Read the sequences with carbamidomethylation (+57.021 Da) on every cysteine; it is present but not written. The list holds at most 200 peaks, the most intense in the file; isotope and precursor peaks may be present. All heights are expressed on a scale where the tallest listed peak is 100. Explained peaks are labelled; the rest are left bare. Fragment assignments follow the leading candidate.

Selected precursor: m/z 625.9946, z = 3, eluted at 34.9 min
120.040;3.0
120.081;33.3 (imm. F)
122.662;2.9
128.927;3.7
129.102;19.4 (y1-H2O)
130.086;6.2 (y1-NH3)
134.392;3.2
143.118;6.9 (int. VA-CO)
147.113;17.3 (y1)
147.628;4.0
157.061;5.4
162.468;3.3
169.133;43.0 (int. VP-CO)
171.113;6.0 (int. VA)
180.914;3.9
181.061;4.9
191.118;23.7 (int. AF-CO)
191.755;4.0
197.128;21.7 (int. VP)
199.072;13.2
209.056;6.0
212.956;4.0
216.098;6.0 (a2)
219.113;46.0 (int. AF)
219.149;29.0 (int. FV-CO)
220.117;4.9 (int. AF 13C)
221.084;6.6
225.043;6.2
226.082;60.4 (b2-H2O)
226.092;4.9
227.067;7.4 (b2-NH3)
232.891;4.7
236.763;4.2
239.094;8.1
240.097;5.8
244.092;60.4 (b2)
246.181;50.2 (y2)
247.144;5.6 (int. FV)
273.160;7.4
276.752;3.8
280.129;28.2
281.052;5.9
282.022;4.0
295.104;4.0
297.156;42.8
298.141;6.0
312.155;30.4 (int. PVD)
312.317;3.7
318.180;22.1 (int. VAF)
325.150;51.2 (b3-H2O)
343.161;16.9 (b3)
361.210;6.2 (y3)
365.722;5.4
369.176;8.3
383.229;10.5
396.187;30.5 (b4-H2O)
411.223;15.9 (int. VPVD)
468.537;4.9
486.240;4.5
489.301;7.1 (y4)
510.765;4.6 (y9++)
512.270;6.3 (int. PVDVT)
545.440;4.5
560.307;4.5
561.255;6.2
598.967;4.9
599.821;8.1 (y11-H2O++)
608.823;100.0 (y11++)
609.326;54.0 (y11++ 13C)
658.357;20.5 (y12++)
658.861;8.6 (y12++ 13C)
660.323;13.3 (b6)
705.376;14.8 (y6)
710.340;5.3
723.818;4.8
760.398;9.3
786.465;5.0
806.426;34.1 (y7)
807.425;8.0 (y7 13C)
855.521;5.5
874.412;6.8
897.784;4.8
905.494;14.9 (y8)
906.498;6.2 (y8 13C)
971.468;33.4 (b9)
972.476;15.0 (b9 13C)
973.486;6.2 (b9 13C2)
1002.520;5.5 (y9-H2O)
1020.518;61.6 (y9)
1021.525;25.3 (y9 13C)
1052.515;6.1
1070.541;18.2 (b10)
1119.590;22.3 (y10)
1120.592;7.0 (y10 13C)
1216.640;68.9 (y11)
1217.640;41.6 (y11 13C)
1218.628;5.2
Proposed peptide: ENVAFVPVDVTSEKDVK
Posterior probability: 99%
Lower-ranked matches: n/a
PTMs: none
Formula: C83H134N20O29
Calculated monoisotopic mass: 1874.9626 Da
Share of listed intensity explained: 80%
Bond coverage: 13 of 16
Order taken from the database: E1-N2, A4-F5, S12-E13

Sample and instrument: Cleavage enzyme: trypsin. Tandem mass spectra were obtained on Orbitrap Fusion.